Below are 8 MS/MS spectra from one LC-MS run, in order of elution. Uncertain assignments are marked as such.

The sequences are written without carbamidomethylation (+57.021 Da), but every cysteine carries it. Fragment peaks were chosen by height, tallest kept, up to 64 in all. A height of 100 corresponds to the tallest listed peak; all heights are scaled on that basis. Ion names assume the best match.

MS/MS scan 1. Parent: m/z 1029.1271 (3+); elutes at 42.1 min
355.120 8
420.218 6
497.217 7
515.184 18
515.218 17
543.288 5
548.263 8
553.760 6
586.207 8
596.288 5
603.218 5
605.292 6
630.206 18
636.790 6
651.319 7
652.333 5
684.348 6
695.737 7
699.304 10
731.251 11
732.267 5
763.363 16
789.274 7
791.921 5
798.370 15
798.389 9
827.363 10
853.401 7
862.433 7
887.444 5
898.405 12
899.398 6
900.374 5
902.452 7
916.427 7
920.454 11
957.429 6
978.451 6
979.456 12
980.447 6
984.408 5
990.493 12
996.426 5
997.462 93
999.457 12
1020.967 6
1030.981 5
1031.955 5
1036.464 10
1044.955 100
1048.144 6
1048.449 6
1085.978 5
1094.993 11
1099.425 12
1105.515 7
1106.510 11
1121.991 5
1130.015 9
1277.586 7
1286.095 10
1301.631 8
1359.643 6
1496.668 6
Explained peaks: 1044.955 (y20^2), 997.462 (b10), 515.184 (internal PCQE), 515.218 (b5), 763.363 (y7), 990.493 (y10), 898.405 (b9), 979.456 (b10-18), 1286.095 (y25^2), 699.304 (b7), 827.363 (b8), 1130.015 (y22^2), 1301.631 (y13), 497.217 (b5-18), 651.319 (y13^2), 916.427 (y18^2), 862.433 (y8), 1105.515 (y11), 980.447 (b10-17), 605.292 (y5), 420.218 (y3), 1085.978 (y21-17^2), 996.426 (y19^2)
Proposed peptides:
1. AQPSMPSQAVPCQEDTGPVDAGVASGQSWK [0.90]
Formula: C129H201N37O47S2; Residues the ladder does not order: A1-M5, P6-S7, Q13-G17, P18-V19, A21-G22, A24-S25, G26-Q27, S28-K30

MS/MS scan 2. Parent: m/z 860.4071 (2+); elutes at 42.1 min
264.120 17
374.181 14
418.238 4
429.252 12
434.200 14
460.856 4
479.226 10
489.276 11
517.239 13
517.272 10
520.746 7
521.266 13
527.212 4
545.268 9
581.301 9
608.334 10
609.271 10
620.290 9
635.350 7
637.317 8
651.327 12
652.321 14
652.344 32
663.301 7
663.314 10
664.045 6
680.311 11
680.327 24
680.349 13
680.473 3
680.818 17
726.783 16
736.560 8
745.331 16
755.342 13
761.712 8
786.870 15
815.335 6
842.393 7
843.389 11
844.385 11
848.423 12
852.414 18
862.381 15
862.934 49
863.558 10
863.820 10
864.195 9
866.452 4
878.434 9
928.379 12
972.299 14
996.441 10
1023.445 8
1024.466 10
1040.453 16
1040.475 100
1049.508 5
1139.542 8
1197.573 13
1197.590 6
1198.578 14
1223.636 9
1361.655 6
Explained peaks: 1040.475 (y9), 652.344 (a6), 680.327 (y12^2), 745.331 (y6), 786.870 (y14^2), 434.200 (internal NVYG), 680.349 (b6), 663.314 (b6-17), 878.434 (b8), 1023.445 (y9-17), 1139.542 (y10), 842.393 (y7), 520.746 (y9^2)
Proposed peptides:
1. FNVYGVPTPHFNDGR [0.90]
Formula: C79H110N22O22; Residues the ladder does not order: N2-V3, Y4-G5, P7-T8, H10-R15

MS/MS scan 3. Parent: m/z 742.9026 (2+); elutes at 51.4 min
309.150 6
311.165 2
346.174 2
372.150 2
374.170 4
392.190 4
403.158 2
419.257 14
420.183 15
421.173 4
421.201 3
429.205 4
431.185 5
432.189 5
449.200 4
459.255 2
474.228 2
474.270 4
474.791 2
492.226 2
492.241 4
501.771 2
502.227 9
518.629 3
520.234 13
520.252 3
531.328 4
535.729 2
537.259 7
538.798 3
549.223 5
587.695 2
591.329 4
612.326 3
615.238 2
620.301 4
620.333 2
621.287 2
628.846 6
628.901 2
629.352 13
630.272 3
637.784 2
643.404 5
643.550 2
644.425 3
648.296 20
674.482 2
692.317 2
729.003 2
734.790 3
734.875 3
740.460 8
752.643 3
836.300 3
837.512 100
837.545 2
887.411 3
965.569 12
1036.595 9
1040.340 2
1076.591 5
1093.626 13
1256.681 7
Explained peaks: 837.512 (y7), 648.296 (b6), 420.183 (internal YGAQ), 419.257 (y7^2), 520.234 (b5), 1093.626 (y10), 965.569 (y8), 502.227 (b5-18), 1036.595 (y9), 740.460 (y6), 1256.681 (y11), 628.846 (y11^2), 431.185 (b4-18), 643.404 (y5), 1076.591 (y10-17), 620.301 (a6), 492.241 (a5), 374.170 (b3-18), 449.200 (b4), 421.201 (a4), 538.798 (y10-17^2), 630.272 (b6-18), 620.333 (y11-17^2)
Proposed peptides:
1. EVYGAQPPIELLR [0.99]
Formula: C68H109N17O20; Residues the ladder does not order: E1-V2, I9-R13

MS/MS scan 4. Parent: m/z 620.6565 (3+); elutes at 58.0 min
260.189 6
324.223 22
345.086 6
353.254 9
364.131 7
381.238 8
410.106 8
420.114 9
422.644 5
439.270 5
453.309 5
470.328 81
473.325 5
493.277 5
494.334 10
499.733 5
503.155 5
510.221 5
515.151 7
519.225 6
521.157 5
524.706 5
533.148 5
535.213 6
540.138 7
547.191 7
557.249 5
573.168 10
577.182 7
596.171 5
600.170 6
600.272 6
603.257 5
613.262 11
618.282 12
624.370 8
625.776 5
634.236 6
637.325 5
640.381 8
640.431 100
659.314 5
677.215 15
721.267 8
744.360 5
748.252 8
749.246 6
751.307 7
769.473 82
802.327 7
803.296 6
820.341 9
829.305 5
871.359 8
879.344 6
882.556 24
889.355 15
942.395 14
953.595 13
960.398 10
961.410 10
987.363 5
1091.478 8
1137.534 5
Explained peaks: 640.431 (y6), 769.473 (y7), 470.328 (y4), 882.556 (y8), 324.223 (internal LPL), 889.355 (b9-18), 953.595 (y9), 618.282 (b6), 961.410 (b10-18 isotope), 960.398 (b10-18), 820.341 (b8), 420.114 (internal SGCD), 802.327 (b8-18), 600.272 (b6-18)
Proposed peptides:
1. VLTSGCDSSALEGLPLIK [0.90]
Formula: C80H138N20O28S; Residues the ladder does not order: V1-C6, D7-S8, G13-L14, P15-K18

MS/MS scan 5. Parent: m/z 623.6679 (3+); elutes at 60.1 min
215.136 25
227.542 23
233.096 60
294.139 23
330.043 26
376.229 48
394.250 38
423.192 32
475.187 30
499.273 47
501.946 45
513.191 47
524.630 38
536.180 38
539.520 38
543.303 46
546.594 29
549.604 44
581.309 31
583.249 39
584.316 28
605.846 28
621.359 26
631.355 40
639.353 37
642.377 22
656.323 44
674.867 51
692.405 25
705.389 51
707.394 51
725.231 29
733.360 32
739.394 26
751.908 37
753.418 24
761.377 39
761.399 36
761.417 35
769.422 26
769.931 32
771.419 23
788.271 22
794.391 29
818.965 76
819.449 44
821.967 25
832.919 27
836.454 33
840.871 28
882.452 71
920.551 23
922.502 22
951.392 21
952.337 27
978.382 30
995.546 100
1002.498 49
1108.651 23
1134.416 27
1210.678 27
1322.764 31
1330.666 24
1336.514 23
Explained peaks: 995.546 (y8), 818.965 (y14^2), 882.452 (y7), 233.096 (b2), 705.389 (y12^2), 761.377 (b7), 1322.764 (y11), 739.394 (b13-17^2), 769.422 (y13^2), 753.418 (y6), 1108.651 (y9)
Proposed peptides:
1. TMVQSITLLEHQLVEK [0.90]
Formula: C82H141N21O26S; Residues the ladder does not order: T1-M2, I6-T7, H11-K16

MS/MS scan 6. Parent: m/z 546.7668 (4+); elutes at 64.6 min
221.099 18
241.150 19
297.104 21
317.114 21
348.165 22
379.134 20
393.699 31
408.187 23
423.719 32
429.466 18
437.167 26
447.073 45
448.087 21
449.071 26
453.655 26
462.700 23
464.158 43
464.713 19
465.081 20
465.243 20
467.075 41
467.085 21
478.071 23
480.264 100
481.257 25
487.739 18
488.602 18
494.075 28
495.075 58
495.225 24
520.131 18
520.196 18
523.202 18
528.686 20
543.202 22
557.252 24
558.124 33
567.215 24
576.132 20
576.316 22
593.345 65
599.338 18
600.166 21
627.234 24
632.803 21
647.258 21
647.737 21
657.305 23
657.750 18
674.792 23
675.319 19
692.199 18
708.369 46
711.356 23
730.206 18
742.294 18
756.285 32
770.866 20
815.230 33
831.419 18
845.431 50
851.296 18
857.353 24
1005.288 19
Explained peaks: 480.264 (y4), 593.345 (y5), 845.431 (y7), 708.369 (y6), 576.316 (y5-17), 831.419 (y14^2), 487.739 (y8^2)
Proposed peptides:
1. YDFPTLVSTWEHDLPAHR [0.90]
Formula: C101H142N26O29; Residues the ladder does not order: Y1-P4, T5-W10, P15-R18

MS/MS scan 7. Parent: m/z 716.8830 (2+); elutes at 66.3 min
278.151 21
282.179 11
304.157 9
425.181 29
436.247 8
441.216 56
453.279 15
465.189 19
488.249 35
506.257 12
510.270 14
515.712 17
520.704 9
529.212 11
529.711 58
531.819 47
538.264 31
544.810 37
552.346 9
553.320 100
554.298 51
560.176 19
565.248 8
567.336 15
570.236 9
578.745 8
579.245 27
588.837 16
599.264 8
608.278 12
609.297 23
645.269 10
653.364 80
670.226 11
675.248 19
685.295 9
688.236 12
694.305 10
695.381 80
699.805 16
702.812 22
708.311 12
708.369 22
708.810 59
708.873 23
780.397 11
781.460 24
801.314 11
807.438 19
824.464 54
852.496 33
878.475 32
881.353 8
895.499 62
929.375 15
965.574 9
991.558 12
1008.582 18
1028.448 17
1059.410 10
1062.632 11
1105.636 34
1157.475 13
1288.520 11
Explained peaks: 895.499 (b8), 441.216 (y3), 878.475 (b8-17), 538.264 (y4), 708.873 (prec-17^2 isotope), 708.369 (prec-17^2), 510.270 (b5), 304.157 (y2)
Proposed peptides:
1. NNPLAKKEPHER [0.50]

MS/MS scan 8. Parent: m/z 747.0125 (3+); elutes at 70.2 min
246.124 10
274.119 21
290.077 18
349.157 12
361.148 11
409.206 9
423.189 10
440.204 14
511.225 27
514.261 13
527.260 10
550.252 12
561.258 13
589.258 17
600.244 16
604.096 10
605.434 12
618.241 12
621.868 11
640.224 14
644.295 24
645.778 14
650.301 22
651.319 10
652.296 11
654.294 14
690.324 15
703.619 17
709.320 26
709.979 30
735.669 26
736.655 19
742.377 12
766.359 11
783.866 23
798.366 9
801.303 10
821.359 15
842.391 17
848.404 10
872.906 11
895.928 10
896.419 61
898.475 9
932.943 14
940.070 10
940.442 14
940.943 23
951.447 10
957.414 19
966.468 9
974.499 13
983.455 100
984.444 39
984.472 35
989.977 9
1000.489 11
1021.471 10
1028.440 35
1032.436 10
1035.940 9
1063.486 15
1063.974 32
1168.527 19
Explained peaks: 983.455 (y18^2), 896.419 (y16^2), 1028.440 (y9), 511.225 (y4), 644.295 (b6), 274.119 (b2), 957.414 (y8), 842.391 (y7), 1063.486 (y19^2), 690.324 (b13-18^2), 514.261 (internal PVSMV), 361.148 (b3), 651.319 (internal PVSMVH), 246.124 (a2), 798.366 (y14^2)
Proposed peptides:
1. LCSSPVSMVHLADMLSFCGK [0.90]
Formula: C95H155N25O29S4; Residues the ladder does not order: P5-V6, S7-L11, M14-S16, F17-K20

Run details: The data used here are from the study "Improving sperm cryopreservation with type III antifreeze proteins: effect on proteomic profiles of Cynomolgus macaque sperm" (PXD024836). Sample conditions: organism: Macaca fascicularis; material: sperm. Proteins were digested with trypsin. Note that the instrument was timsTOF Pro.